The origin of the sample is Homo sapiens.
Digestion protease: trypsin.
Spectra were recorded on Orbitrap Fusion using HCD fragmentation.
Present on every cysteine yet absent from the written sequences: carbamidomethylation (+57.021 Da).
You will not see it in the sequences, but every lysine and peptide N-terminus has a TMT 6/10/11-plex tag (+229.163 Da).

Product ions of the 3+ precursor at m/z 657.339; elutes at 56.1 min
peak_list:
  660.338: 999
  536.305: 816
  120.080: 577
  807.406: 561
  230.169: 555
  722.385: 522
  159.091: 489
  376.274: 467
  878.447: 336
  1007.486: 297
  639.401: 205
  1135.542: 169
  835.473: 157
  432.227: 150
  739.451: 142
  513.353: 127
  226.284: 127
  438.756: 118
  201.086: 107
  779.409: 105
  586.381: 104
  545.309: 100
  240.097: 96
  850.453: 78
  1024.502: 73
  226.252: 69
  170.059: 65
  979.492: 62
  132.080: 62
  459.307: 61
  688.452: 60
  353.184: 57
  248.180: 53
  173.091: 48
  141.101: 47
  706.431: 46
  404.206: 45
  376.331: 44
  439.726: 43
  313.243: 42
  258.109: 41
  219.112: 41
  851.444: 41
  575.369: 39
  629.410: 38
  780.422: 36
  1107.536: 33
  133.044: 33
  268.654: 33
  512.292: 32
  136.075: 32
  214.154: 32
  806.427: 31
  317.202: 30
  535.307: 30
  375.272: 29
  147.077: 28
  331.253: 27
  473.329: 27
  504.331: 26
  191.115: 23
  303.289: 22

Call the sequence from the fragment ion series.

The precursor m/z of 657.339 at charge 3+ translates to a neutral mass of 1968.995 Da.

y-ion series, C-terminus onward, starting at 19.018 (water plus a proton):
y1 376.274: +357.256 = K(+229.16)
y2 536.305: +160.031 = C(+57.02)
y3 722.385: +186.080 = W
y4 835.473: +113.088 = L/I
What remains between the final y ion and the whole peptide (MH+)? 1134.53 = a stretch of undetermined residues

b series from the N-terminal end, starting value H+ (1.007):
b1 317.202: +316.195 = S with the terminal +229.16
b2 432.227: +115.025 = D
b3 545.309: +113.082 = L/I
b4 660.338: +115.029 = D
b5 807.406: +147.068 = F
b6 878.447: +71.041 = A
b7 1007.486: +129.039 = E
b8 1135.542: +128.056 = Q

Assigned peptide SDLDFAEQLWCK, theoretical mass 1969.002 Da. The ladders do not distinguish L from I.

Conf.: 99%
Assignments: 120.080 Imm-F | 133.044 Imm-C(cam) | 159.091 Imm-W | 173.091 AE-CO internal | 191.115 FA-CO internal | 201.086 AE internal | 219.112 FA internal | 230.169 whole tag | 240.097 EQ-H2O internal | 258.109 EQ internal | 268.654 y2²⁺ | 317.202 b1 | 353.184 y3-NH3²⁺ | 376.274 y1 | 432.227 b2 | 536.305 y2 | 545.309 b3 | 660.338 b4 | 722.385 y3 | 779.409 a5 | 807.406 b5 | 835.473 y4 | 850.453 a6 | 878.447 b6 | 979.492 a7 | 1007.486 b7 | 1135.542 b8